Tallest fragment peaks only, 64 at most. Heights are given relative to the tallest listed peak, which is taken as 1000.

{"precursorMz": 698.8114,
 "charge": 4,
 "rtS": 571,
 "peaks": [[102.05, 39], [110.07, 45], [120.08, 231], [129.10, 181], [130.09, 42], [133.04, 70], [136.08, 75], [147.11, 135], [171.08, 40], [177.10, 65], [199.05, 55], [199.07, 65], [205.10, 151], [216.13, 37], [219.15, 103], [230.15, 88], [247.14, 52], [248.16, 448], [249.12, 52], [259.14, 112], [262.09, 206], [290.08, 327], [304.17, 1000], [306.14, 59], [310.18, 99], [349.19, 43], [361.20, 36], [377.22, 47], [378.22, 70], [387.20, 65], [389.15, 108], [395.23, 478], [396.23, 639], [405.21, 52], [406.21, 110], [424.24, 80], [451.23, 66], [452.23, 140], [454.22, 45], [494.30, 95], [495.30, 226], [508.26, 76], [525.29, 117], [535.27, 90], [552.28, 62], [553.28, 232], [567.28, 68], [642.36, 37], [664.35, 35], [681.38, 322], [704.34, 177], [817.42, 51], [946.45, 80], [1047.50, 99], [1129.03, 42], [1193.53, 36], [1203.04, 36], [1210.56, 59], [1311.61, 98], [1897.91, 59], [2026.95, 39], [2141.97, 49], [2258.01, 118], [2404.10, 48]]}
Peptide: C[Carbamidomethyl]EVFDDEEESKLTYTEIHQEYK
Match confidence: 99%
Lower-ranked matches: n/a
Calculated monoisotopic mass: 2791.2171 Da | Explained intensity: 30% | Precursor neutral mass: 2791.216 Da | Stretches of unproven order: C1-E2, E8-L12, Q19-E20
Fragment annotation:
102.05: immonium E
110.07: immonium H
120.08: immonium F
129.10: y1-18
130.09: y1-17
133.04: a1
136.08: immonium Y
147.11: y1
262.09: a2
290.08: b2
310.18: y2
389.15: b3
567.28: y4
704.34: y5
817.42: y6
946.45: y7
1047.50: y8
1129.03: y18(2+)
1193.53: y9-17
1210.56: y9
1311.61: y10
1897.91: y15
2026.95: y16
2141.97: y17
2404.10: y19

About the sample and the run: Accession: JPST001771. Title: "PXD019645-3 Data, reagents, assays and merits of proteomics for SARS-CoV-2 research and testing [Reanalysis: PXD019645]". The sample: material: cells. Cleavage enzyme: trypsin. Spectra from Orbitrap Fusion Lumos.